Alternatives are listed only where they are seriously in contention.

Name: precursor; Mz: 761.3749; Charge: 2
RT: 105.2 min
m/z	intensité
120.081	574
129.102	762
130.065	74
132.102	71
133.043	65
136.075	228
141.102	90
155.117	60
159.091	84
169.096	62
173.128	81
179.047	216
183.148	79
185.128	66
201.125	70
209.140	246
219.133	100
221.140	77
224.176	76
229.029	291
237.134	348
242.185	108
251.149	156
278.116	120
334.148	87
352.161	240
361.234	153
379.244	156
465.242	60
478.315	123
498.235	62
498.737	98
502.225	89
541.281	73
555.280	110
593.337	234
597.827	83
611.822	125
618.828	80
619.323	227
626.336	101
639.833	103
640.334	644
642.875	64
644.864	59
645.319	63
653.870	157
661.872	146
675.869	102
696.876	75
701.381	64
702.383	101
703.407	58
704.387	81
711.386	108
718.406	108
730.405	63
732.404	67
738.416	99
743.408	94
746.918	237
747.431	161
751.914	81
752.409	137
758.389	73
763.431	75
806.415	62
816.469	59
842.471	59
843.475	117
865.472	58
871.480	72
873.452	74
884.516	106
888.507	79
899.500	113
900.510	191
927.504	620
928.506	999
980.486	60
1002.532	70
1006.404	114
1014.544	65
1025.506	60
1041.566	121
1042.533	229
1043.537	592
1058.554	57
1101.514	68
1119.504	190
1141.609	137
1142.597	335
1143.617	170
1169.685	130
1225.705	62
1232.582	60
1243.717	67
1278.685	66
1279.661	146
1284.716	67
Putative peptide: KDLNSDMDSILASL
Estimated confidence: strong
Modified residues: none
Elemental formula: C63H108N16O25S
Theoretical neutral mass: 1520.7392 Da
Mass error: -2.6 ppm
Matched intensity: 5%
Source protein: Trifunctional enzyme subunit alpha, mitochondrial (HADHA, P40939)
Protein positions: 646-659
Organism: Homo sapiens
Residues whose order the peaks leave open: K1-M7, D8-S9
Assigned peaks: y1 = 132.102; y2-H2O = 201.125; y2 = 219.133; y7 = 718.406; b9 = 1006.404; b10 = 1119.504; b11 = 1232.582

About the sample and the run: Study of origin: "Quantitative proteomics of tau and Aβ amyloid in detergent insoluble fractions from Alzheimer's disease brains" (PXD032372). Sample from Homo sapiens. The sample: material: frontal cortex; clinical group: Alzheimer's disease. Proteins were proteolysed with Lys-N. Spectra were recorded on Orbitrap Eclipse using HCD fragmentation.